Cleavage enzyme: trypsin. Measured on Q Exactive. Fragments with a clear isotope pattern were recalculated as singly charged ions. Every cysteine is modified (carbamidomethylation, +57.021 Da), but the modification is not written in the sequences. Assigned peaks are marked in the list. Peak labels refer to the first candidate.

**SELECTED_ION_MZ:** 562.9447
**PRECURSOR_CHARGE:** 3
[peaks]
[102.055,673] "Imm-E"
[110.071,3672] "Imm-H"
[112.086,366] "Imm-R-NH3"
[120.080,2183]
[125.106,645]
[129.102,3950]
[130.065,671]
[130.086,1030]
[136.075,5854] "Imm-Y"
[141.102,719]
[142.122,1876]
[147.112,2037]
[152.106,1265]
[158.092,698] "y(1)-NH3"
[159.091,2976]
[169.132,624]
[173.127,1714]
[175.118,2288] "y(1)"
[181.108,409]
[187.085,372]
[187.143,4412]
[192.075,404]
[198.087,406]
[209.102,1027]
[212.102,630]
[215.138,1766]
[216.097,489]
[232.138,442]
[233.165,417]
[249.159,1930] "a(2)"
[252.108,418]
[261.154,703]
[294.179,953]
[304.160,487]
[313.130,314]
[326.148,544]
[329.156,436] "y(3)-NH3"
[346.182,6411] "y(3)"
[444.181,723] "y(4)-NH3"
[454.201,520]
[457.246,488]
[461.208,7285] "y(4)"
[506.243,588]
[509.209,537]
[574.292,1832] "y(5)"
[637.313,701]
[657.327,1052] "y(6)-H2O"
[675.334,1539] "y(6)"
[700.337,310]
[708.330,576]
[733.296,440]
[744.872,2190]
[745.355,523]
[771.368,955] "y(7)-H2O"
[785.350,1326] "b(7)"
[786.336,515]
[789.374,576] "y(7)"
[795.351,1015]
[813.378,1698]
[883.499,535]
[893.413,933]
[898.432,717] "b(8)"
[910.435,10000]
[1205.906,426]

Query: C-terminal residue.
Arginine, symbol R.

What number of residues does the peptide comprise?
Residues: 15.

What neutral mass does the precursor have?
Using (m/z − 1.00728) × 3, the mass is 1685.812 Da.

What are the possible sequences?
{"YLAHNGELNTIDGNR": "secure, 99%"}